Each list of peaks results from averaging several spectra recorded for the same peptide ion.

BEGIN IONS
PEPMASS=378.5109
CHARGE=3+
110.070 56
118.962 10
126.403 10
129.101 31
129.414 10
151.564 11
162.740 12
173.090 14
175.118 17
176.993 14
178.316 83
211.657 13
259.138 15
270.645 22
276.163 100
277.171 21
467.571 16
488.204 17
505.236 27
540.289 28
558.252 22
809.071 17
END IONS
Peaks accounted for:
y1 +R 175.118
y2 +T 276.163
y4 +ND 505.236
b5 558.252
y2-NH3 259.138
y4-NH3 488.204
a2 173.090
y2+i 277.171
Match: AEKNDANDTR
Match probability: 90%
Mods: none
Elemental formula: C43H72N16O20
Intensity explained: 41%
Protein's organism: Escherichia coli
Stretches of unproven order: A1-D5, N7-D8

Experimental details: In terms of species, the sample is from Escherichia coli. Fragmentation by HCD.